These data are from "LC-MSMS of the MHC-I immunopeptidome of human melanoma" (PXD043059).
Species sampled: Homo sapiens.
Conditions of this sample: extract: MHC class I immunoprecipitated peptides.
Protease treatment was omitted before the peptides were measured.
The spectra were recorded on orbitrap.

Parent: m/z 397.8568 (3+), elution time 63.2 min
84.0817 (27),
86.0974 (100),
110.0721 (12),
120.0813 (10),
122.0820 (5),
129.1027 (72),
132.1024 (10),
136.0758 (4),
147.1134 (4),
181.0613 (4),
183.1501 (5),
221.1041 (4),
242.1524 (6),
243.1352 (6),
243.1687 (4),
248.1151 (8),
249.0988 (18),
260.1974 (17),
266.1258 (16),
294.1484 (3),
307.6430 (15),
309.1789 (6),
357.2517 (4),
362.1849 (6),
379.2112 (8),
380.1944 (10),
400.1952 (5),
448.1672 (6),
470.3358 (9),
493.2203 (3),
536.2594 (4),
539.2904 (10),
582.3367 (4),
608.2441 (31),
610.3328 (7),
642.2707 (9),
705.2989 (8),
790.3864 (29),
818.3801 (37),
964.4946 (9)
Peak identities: 86.0974 [imm. L/I] | 110.0721 [imm. H] | 132.1024 [y1] | 136.0758 [imm. Y] | 448.1672 [b3] | 642.2707 [b5]
Best hit: HYM[+15.9949]PPPYASL
Reliability: high
Mass error: +4.6 ppm
Share of listed intensity explained: 26%
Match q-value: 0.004
Residues whose order the peaks leave open: H1-M3, P6-S9